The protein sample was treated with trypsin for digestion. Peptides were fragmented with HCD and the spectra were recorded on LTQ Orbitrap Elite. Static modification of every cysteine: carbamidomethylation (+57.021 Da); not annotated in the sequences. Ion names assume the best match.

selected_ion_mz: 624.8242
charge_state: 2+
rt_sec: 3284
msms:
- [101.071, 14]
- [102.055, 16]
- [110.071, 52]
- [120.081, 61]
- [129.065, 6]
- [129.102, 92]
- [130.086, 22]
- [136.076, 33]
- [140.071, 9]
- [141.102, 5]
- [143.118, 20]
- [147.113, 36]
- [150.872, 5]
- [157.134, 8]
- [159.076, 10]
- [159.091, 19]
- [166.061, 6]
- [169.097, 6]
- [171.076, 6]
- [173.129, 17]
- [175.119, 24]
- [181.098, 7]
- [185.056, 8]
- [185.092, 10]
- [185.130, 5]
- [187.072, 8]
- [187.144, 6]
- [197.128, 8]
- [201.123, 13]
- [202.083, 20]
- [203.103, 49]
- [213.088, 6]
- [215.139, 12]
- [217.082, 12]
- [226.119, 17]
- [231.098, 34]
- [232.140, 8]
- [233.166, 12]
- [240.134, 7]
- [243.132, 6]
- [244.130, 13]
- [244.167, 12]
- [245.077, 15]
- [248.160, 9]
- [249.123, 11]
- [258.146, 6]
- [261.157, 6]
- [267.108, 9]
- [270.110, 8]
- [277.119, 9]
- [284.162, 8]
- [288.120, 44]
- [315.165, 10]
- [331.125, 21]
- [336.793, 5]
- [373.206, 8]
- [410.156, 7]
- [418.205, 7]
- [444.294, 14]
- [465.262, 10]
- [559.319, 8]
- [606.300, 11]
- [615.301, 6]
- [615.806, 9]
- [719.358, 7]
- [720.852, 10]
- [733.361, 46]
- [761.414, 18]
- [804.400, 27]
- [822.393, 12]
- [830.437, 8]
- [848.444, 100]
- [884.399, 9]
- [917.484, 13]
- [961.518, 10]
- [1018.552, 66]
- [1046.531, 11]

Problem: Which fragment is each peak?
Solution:
m/z 102.055: immonium E
m/z 175.119: y1
m/z 203.103: a2
m/z 213.088: b2-H2O
m/z 231.098: b2
m/z 232.140: y2
m/z 240.134: internal GIS-H2O
m/z 258.146: internal GIS
m/z 270.110: b3-H2O
m/z 288.120: b3
m/z 444.294: y4
m/z 559.319: y5
m/z 761.414: y7
m/z 830.437: y8-H2O
m/z 848.444: y8
m/z 1018.552: y10

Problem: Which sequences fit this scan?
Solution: TEGISTTDLVGR (almost certain)